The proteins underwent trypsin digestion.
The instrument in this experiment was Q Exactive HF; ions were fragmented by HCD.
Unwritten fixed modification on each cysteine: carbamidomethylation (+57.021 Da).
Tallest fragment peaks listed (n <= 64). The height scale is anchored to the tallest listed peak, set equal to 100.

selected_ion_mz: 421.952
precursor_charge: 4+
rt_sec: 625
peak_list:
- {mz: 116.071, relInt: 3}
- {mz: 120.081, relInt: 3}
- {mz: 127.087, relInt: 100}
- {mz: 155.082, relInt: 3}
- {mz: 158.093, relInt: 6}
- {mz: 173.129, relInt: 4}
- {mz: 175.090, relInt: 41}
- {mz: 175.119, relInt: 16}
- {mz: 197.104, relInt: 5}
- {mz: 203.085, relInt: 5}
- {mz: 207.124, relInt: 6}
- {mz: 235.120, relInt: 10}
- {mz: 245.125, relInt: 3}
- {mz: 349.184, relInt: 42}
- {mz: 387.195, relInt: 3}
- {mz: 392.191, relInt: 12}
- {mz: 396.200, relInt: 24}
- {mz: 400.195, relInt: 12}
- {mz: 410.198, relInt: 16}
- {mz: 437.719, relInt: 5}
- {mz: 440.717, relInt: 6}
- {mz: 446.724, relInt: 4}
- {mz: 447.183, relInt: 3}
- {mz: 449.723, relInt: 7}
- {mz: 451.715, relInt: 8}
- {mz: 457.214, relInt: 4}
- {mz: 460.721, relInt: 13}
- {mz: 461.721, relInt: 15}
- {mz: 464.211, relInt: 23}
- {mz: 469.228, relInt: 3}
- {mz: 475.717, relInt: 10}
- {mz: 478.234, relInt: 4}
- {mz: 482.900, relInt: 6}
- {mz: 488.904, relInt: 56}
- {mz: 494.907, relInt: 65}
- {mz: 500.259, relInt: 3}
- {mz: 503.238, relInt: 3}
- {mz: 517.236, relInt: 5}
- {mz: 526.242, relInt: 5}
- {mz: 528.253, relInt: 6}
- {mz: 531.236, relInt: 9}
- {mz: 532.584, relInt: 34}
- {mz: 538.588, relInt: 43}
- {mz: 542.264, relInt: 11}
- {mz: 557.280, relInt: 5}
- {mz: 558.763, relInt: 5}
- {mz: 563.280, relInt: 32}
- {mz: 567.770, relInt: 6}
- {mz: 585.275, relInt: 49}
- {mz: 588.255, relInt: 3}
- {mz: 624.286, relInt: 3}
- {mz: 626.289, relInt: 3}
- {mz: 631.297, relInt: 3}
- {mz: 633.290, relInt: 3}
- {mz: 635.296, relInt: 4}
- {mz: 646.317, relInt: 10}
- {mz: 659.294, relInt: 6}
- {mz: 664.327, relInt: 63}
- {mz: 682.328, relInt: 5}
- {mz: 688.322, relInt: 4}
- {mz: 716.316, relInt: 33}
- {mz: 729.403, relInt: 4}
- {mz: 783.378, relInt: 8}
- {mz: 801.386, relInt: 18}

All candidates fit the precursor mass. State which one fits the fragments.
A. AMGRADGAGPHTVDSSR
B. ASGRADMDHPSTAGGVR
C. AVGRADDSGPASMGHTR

(A)

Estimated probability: 99%
Marked peaks: 127.087 (int GP-CO); 155.082 (int GP); 158.093 (y1-NH3); 175.090 (a2); 175.119 (y1); 203.085 (b2); 235.120 (b5-H2O^2+); 245.125 (y2-NH3); 349.184 (y3); 392.191 (y7-H2O^2+); 400.195 (int GRAD); 440.717 (y8-H2O^2+); 447.183 (y4-NH3); 449.723 (y8^2+); 464.211 (y4); 478.234 (y9^2+); 494.907 (y15^3+); 538.588 (y16^3+); 542.264 (y11^2+); 563.280 (y5); 626.289 (y13-H2O^2+); 631.297 (a7); 635.296 (y13^2+); 646.317 (y6-H2O); 659.294 (b7); 664.327 (y6); 783.378 (y7-H2O); 801.386 (y7)